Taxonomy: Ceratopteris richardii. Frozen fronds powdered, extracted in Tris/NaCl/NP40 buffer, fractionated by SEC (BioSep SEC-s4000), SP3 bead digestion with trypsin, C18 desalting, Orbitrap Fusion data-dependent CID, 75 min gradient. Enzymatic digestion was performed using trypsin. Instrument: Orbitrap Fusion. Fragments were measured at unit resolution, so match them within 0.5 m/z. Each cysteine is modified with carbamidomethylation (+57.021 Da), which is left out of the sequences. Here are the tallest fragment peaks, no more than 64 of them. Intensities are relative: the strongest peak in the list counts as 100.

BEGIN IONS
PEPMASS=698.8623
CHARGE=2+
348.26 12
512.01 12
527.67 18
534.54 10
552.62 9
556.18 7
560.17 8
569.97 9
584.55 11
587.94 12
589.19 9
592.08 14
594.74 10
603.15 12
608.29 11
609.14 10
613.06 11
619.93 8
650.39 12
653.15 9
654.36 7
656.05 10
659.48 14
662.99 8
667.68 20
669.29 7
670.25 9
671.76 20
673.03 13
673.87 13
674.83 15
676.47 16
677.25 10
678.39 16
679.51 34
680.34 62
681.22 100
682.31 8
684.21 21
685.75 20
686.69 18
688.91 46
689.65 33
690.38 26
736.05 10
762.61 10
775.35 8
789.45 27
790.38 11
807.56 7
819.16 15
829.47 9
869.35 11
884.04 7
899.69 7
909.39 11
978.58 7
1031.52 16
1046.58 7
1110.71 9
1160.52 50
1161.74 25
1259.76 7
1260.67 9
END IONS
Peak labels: 789.45 y7; 1031.52 y9; 1160.52 y10; 1259.76 y11; 608.29 b5; 909.39 b8; 348.26 b3-H2O or b6²⁺; 689.65 prec-H2O²⁺
Best hit: HVEELSLTANQR
ID confidence: high, 99%
PTMs: none | Molecular formula: C58H97N19O21 | Mass error: -0.4 ppm | Explained intensity: 16% | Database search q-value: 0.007 | Protein match: Alpha-mannosidase (KP509_13G083700, A0A8T2TFB1) | Position in protein: 981-992 | Species: Ceratopteris richardii | Neutral mass: 1395.710 Da | Residues the ladder does not order: E4-L5, S6-T8, A9-R12